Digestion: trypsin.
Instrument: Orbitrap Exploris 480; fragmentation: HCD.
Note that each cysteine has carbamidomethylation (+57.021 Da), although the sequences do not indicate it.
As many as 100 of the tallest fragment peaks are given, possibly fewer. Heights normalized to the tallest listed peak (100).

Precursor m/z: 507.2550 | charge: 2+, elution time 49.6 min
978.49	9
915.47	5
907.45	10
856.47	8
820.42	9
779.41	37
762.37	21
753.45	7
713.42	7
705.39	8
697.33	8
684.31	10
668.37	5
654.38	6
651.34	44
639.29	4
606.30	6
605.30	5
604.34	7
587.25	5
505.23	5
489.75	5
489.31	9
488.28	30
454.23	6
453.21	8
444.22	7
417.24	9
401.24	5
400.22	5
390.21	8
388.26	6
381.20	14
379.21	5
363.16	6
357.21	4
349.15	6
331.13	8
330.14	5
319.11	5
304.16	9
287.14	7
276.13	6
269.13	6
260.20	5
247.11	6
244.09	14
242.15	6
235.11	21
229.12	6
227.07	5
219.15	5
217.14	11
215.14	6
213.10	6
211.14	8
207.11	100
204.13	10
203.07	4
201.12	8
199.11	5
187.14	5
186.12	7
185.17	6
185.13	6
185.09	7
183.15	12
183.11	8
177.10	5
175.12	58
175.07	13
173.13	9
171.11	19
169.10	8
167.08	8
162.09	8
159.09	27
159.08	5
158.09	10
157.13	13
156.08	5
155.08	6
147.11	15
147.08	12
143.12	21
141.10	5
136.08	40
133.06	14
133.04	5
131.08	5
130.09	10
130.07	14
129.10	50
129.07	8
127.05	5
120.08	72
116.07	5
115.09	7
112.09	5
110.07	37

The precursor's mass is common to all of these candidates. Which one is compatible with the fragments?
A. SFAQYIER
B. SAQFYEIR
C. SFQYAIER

SFQYAIER, labeled C.

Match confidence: confident
Annotation: 207.11 = a(2) | 120.08 = imm. F | 175.12 = y(1) | 651.34 = y(5) | 136.08 = imm. Y | 779.41 = y(6) | 488.28 = y(4) | 762.37 = y(6)-NH3 | 235.11 = b(2) | 381.20 = y(6)-H2O²⁺ | 157.13 = int. AI-CO | 158.09 = y(1)-NH3 | 417.24 = y(3) | 304.16 = y(2) | 390.21 = y(6)²⁺ | 287.14 = y(2)-NH3 | 363.16 = b(3) | 276.13 = int. FQ | 185.13 = int. AI | 400.22 = y(3)-NH3 | 112.09 = imm. R-NH3
Likely co-fragmented peptide: VANESKIPLVASDTDSVKR, charge 4, m/z 508.03; its peaks: 171.11 = b(2) | 604.34 = y(5) | 705.39 = y(6) | 820.42 = y(7) | 907.45 = y(8) | 978.49 = y(9)